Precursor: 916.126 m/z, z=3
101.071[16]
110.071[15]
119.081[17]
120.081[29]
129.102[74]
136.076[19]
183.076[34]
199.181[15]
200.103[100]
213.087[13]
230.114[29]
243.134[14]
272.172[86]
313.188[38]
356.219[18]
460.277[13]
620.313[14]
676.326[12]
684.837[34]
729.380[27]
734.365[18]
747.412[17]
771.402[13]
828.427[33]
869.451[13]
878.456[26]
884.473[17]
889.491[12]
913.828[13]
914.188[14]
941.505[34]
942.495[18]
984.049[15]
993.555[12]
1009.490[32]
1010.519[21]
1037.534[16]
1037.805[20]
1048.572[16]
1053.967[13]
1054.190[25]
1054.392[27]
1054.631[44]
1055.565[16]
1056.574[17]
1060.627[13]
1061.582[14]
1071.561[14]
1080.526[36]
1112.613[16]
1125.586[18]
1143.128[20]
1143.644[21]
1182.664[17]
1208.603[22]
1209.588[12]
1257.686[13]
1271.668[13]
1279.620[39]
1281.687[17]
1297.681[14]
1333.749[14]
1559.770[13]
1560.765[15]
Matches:
1. KDEKLDPDIANEVAQAMMTWALEK, 90%
PTMs: none | Share of listed intensity explained: 29% | Protein match: Glutamine synthetase catalytic region (Amuc_1258, B2URJ8) | Protein positions: 48-71 | Protein's organism: Akkermansia muciniphila | Order taken from the database: K1-D6, P7-A10, T19-W20, A21-K24
Peak annotations: 460.277 is y4, 747.412 is y6, 878.456 is y7, 1009.490 is y8, 1080.526 is y9, 1208.603 is y10, 1279.620 is y11, 729.380 is b6, 1125.586 is b10, 620.313 is b11²⁺, 684.837 is b12²⁺, 734.365 is b13²⁺, 869.451 is b16²⁺, 129.102 is y1-H2O, 1037.534 is b9-NH3, 676.326 is b12-NH3²⁺, 101.071 is immonium Q

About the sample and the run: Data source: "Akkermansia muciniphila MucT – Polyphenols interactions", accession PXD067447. Taxon: Akkermansia muciniphila ATCC BAA-835. Peptides were generated by digestion with trypsin. Instrument: Orbitrap Exploris 480; fragmentation: HCD.